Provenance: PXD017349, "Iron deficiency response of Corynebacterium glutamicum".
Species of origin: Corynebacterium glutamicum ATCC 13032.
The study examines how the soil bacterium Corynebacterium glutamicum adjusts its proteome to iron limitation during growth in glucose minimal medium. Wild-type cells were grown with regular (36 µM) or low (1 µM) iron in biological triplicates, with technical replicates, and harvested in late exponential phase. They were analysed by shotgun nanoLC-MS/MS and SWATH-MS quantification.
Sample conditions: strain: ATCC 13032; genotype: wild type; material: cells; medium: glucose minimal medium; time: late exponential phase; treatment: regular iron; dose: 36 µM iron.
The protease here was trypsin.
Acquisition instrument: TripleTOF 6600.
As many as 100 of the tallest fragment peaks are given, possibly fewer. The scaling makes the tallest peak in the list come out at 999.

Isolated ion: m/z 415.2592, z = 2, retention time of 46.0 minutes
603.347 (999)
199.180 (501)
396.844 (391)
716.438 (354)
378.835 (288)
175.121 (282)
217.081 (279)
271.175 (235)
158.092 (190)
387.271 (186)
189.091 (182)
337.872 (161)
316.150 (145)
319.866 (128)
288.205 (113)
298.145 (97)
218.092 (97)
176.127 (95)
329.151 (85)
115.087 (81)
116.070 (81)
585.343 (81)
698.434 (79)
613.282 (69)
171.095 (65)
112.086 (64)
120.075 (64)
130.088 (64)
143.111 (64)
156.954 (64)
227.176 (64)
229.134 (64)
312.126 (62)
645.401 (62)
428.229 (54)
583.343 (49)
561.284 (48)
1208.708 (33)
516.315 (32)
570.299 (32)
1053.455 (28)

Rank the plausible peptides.
LLSEVLR
P(correct): 99%

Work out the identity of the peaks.
175.121 y1; 288.205 y2; 387.271 y3; 516.315 y4; 603.347 y5; 716.438 y6; 227.176 b2; 158.092 y1-NH3; 271.175 y2-NH3; 585.343 y5-H2O; 199.180 a2; 217.081 int SE; 316.150 int SEV; 112.086 Imm-R-NH3